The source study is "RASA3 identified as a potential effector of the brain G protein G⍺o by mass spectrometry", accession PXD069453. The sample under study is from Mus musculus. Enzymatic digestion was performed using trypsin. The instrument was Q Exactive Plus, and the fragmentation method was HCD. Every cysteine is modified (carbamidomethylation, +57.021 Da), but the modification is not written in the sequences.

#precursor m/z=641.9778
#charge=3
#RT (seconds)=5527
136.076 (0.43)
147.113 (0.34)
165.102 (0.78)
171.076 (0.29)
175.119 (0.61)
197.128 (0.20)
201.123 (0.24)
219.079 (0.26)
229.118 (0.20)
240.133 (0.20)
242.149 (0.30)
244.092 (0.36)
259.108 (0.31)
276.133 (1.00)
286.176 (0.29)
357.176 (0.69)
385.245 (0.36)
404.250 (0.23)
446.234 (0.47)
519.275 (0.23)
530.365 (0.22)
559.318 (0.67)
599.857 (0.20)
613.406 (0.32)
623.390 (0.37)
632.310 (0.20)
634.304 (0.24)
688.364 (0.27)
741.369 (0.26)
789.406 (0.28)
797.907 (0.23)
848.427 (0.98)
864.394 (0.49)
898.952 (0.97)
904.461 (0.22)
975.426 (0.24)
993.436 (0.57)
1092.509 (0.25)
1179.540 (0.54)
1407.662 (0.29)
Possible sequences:
- FQIQDISVETEDN[Deamidated]KEK (confidence 0.99)
PTMs: deamidation on N13 | Calculated mass: 1922.9109 Da | Precursor error: +0.3 ppm | Intensity explained: 36% | Bonds covered: 11 of 15 | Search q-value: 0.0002 | Neutral mass: 1922.912 Da
Annotation: y1 147.113 | b2-NH3 259.108 | b2 276.133 | internal IQD 357.176 | y3 404.250 | y4 519.275 | b5 632.310 | y5 634.304 | y7 864.394 | y8-H2O 975.426 | y8 993.436 | y9 1092.509 | y10 1179.540 | y12 1407.662